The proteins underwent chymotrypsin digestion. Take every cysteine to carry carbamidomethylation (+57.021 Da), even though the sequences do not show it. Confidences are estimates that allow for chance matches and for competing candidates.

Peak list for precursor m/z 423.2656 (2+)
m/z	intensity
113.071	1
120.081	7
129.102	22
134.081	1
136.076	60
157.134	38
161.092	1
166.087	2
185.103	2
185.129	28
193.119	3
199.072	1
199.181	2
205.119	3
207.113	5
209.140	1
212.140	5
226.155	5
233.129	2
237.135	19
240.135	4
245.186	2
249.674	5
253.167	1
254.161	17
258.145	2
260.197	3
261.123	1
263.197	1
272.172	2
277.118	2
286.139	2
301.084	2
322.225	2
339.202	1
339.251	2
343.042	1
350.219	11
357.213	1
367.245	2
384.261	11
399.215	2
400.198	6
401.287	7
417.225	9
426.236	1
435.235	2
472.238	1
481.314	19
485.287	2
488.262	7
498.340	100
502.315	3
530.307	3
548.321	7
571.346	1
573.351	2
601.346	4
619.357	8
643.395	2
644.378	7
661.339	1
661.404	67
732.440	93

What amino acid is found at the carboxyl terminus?
That is leucine or isoleucine (L/I).

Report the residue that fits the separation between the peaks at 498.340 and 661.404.
Gap 163.064: tyrosine (Y), residue mass 163.063.

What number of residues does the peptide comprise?
7 residues long.

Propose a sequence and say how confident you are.
IAYPRLL (99%)

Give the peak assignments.
498.340 -> y4, 732.440 -> y6, 661.404 -> y5, 136.076 -> imm Y, 157.134 -> a2, 185.129 -> b2, 481.314 -> y4-NH3, 254.161 -> internal-PR, 384.261 -> y3-NH3, 417.225 -> internal-YPR, 488.262 -> internal-AYPR, 401.287 -> y3, 644.378 -> y5-NH3, 249.674 -> y4++, 601.346 -> b5, 530.307 -> internal-YPRL, 233.129 -> internal-YP-CO, 573.351 -> a5, 367.245 -> internal-PRL, 245.186 -> y2, 261.123 -> internal-YP

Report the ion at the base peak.
The ion at m/z 498.340 is y4, corresponding to the last 4 residues (PRLL), charge 1+.

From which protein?
Probable rRNA-processing protein EBP2 homolog (C18A3.3, Q09958), residues 143 to 149.